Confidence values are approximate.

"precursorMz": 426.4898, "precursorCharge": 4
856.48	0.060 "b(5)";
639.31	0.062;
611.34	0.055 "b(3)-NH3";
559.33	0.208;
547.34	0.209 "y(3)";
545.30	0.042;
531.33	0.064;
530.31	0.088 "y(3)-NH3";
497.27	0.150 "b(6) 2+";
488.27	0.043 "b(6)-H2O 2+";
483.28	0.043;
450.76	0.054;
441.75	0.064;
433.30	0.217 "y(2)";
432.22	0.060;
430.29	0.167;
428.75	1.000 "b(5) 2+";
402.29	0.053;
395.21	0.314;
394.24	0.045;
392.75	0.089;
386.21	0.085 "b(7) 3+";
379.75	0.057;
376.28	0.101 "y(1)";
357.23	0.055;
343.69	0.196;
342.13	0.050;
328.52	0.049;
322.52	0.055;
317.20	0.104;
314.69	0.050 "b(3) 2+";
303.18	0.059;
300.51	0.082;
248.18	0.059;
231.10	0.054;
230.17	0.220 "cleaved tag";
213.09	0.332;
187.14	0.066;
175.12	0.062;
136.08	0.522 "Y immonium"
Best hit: [TMT6plex]-RQNLDHYNGK[TMT6plex] - confident, 99%
Modified residues: a TMT 6/10/11-plex tag on the N-terminus and a TMT 6/10/11-plex tag on K10
Molecular formula: C68[13C]8H121N21[15N]2O21
Calculated mass: 1701.9316 Da
Precursor error: -0.9 ppm
Share of listed intensity explained: 52%
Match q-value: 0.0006
Precursor neutral mass: 1701.930 Da
Residues whose order the peaks leave open: R1-N3, L4-D5

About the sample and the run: The sample was obtained from Homo sapiens. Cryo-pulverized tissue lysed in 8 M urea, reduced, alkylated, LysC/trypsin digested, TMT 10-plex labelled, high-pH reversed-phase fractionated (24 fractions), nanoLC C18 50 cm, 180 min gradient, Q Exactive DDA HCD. Conditions of this sample: material: lung tissue; clinical group: never-smoker lung adenocarcinoma without EGFR or ALK alteration; extract: tryptic peptides, high-pH reversed-phase fraction, global proteome; fraction: 15. The protease used was trypsin. Instrument used: Q Exactive. Fragmentation used: HCD.